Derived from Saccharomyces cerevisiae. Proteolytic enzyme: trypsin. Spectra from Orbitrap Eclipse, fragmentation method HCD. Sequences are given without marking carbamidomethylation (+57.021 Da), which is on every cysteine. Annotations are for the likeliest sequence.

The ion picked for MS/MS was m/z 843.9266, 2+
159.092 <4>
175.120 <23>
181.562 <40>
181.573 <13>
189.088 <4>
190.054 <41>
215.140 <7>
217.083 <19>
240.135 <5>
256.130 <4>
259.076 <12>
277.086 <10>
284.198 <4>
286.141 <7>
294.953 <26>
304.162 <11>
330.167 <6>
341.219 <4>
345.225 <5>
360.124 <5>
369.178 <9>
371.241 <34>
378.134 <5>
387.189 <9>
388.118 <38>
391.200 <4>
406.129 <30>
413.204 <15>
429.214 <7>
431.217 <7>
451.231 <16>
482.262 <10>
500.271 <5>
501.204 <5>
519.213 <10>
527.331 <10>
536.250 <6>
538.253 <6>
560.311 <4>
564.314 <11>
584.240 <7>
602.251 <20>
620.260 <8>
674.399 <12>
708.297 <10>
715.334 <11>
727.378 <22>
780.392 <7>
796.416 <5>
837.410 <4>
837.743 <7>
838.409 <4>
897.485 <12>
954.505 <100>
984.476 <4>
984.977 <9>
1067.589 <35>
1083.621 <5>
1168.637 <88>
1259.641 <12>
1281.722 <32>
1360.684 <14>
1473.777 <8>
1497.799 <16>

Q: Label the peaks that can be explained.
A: y1 +R 175.120; y2 +E 304.162; y3 +F 451.231; y4 +L 564.314; y5 +Y 727.378; y6 +K[Acetyl] 897.485; y7 +G 954.505; y8 +L 1067.589; y9 +T 1168.637; y10 +I 1281.722; y12 +SE 1497.799; b1 +[Acetyl]-M[Oxidation] 190.054; b2 +S 277.086; b3 +E 406.129; b4 +I 519.213; b5 +T 620.260; b2-H2O 259.076; b3-H2O 388.118; b4-H2O 501.204; b5-H2O 602.251; b6-H2O 715.334; a3 378.134; int. SE-CO 189.088; int. IT 215.140; int. SE 217.083; int. SEI 330.167; int. LGK[Acetyl] 341.219; int. GK[Acetyl]Y 391.200; int. SEIT 431.217

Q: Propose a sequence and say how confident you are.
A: {"[Acetyl]-M[Oxidation]SEITLGK[Acetyl]YLFER": 0.99}

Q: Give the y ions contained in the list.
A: y1, y2, y3, y4, y5, y6, y7, y8, y9, y10 and y12.

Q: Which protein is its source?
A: Pyruvate decarboxylase isozyme 2 (PDC5, P16467), residues 1 to 13; it is shared, with other genes numbering 2.

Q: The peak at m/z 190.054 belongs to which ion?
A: The ion at m/z 190.054 is b1, corresponding to the first residue (M), charge 1+.